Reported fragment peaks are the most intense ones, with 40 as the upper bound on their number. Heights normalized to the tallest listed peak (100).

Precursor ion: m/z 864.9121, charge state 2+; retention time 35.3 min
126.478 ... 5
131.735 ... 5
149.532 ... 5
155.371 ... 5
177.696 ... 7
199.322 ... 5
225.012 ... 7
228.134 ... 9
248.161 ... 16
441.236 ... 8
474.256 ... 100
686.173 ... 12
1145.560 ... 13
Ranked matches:
#1 SDLNGPTDNNNIPETK (prob. 60%)
Precursor neutral mass: 1727.810 Da
Ions assigned: 474.256 [y4]; 248.161 [y2]; 1145.560 [y10]; 228.134 [internal LN]; 441.236 [internal IPET]

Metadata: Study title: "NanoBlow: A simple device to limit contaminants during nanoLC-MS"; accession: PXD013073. Material from Mus musculus was analysed. Experimental condition: material: brain tryptic digest; dose: 100 ng peptide injected. Peptides were produced with trypsin as the protease. Mass spectrometer: Q Exactive. Fragmentation method: HCD.